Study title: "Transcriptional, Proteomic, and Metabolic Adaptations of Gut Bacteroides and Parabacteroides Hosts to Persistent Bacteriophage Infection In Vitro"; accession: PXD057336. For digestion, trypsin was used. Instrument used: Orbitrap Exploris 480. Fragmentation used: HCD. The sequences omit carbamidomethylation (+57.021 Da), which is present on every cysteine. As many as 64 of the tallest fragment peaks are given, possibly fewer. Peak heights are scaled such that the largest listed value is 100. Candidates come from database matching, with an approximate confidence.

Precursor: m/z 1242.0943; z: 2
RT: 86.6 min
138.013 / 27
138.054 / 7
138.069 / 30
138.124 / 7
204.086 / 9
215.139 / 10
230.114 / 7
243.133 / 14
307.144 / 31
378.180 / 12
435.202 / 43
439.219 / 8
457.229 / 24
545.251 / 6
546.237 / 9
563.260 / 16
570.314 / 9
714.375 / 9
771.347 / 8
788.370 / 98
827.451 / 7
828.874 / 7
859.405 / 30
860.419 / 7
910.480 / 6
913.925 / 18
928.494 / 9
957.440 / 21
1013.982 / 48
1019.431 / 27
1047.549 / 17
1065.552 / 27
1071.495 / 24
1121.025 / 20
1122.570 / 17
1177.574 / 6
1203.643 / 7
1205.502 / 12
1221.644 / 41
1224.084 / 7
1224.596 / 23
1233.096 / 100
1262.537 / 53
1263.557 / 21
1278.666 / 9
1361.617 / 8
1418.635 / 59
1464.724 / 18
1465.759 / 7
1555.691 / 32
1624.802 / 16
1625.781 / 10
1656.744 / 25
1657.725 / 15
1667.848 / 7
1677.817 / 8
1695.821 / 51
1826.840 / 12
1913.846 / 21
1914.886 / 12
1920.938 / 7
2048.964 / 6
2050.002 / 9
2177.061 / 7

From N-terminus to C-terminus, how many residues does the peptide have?
It contains 23 residues.

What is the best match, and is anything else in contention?
EIVDISGLTHGVGWCAPQQGACK
Estimated probability: 99%

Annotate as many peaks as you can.
a2 215.139; b2 243.133; y2 307.144; y3 378.180; y4 435.202; b4-18 439.219; b4 457.229; y5-17 546.237; y5 563.260; b5 570.314; b7 714.375; y7-17 771.347; y7 788.370; b8 827.451; y15^2 828.874; y8 859.405; b9-18 910.480; y17^2 913.925; b9 928.494; y18^2 957.440; y19^2 1013.982; y9 1019.431; b10-18 1047.549; b10 1065.552; y20^2 1071.495; y21^2 1121.025; b11 1122.570; y22^2 1177.574; b12-18 1203.643; y10 1205.502; b12 1221.644; prec-18^2 1233.096; y11 1262.537; b13 1278.666; y12 1361.617; y13 1418.635; b14 1464.724; y14 1555.691; b15 1624.802; y15 1656.744; b16-18 1677.817; b16 1695.821; y17 1826.840; y18 1913.846; b18 1920.938; b19 2048.964; b21 2177.061

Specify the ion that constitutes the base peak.
The signal at m/z 1233.096 is annotated prec-18^2: the whole peptide after loss of water.

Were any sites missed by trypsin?
Zero missed sites.

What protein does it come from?
NIF system FeS cluster assembly NifU N-terminal domain-containing protein (HMPREF2531_00986, A0A139LRU6, Bacteroides intestinalis), residues 35 to 57 (other genes whose proteins hold it: 1).